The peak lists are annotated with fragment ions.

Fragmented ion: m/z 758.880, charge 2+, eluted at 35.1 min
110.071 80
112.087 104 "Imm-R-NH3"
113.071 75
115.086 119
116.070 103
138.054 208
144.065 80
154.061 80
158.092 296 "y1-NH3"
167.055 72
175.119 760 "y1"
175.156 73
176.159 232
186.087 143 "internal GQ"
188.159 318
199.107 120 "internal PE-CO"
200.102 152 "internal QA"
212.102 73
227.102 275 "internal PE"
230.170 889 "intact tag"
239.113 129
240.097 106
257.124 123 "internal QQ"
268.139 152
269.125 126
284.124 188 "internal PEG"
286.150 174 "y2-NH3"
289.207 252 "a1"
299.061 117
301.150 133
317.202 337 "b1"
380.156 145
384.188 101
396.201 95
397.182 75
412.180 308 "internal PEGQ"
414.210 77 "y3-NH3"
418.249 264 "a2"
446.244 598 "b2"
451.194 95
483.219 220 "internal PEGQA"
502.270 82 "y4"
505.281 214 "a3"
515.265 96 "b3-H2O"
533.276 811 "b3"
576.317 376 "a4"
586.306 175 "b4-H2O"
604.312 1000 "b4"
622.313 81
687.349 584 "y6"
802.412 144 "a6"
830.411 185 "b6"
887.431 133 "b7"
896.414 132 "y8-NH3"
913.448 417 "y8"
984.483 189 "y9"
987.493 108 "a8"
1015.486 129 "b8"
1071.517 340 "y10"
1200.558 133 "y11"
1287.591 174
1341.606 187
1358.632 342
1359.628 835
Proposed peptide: [+229.1629]-SESAPEGQAQQR (prob. 99%)
Modifications: a TMT 6/10/11-plex tag on the N-terminus; Elemental formula: C58[13C]4H102N19[15N]O24; Bond coverage: 8 of 11; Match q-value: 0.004; From protein: Y-box-binding protein 1 (YBX1, P67809); Residues: 174-185; Order taken from the database: P5-E6, A9-Q11

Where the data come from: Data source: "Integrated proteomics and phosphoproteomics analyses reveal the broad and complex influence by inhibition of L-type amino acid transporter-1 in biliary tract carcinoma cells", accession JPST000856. Material from Homo sapiens was analysed. Cells treated with JPH203 for 1 day; proteins digested, TMT-labelled, phosphopeptides enriched by immobilized metal affinity chromatography (IMAC) or whole proteome analysed; fractionated; LC-MS/MS on Q Exactive with MS2-based TMT quantitation. The sample: strain: KKU-100; material: biliary tract cancer cells; extract: whole proteome. The protein sample was treated with trypsin for digestion. Source instrument: Q Exactive.